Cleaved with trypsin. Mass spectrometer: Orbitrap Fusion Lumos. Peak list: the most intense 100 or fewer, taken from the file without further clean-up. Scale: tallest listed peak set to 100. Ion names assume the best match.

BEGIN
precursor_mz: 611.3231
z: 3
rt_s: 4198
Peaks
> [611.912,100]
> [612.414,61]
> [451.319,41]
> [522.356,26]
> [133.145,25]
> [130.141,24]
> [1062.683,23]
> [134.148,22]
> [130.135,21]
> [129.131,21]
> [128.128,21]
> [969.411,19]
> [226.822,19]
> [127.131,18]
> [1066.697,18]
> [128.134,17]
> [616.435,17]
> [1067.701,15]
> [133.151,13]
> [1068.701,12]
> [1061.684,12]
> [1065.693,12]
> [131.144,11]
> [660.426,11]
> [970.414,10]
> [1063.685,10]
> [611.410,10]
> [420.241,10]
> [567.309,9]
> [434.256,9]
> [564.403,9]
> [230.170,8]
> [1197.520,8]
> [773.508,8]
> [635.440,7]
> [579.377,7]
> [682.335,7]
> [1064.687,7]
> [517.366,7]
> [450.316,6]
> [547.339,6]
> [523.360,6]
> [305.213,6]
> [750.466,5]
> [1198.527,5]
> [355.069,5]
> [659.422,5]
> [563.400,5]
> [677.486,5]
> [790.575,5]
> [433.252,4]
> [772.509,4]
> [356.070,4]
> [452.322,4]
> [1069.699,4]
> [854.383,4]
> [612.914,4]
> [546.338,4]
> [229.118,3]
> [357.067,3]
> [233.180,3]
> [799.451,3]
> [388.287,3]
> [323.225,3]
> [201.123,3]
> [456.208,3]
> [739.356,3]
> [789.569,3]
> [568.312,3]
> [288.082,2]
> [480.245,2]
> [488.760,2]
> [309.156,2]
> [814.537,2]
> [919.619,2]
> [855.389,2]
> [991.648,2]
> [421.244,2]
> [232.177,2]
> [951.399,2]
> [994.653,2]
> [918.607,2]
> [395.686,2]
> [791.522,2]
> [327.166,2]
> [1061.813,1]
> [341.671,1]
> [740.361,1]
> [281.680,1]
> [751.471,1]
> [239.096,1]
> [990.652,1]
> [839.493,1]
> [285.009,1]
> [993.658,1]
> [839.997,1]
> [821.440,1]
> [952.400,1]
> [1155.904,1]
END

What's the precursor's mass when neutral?
1830.947 Da; that is (m/z − 1.00728) times 3.

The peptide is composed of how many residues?
Number of residues: 11.

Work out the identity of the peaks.
451.319  y(1) +K[+304.2071]
522.356  y(2) +A
635.440  y(3) +L
750.466  y(4) +D
420.241  b(1) +[+304.2071]-D
567.309  b(2) +F
682.335  b(3) +N[+0.9840]
739.356  b(4) +G
854.383  b(5) +D
969.411  b(6) +D
1197.520  b(8) +LD
951.399  b(6)-H2O
288.082  N[+0.9840]GD internal
305.213  intact tag
127.131  tag reporter
128.128  tag reporter
128.134  tag reporter
129.131  tag reporter
130.135  tag reporter
130.141  tag reporter
131.144  tag reporter
133.145  tag reporter
133.151  tag reporter
134.148  tag reporter
421.244  b(1) 13C
452.322  y(1) 13C
523.360  y(2) 13C
568.312  b(2) 13C
740.361  b(4) 13C
751.471  y(4) 13C
855.389  b(5) 13C
952.400  b(6)-H2O 13C
970.414  b(6) 13C
1198.527  b(8) 13C

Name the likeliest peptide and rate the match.
[+304.2071]-DFN[+0.9840]GDDLDLAK[+304.2071], probability 99%

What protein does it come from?
PilZ domain-containing protein (Bd0378, Q6MQT2), residues 131 to 141.

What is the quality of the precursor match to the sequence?
The theoretical value, m/z 611.3238, yields a relative error of -1.2 ppm.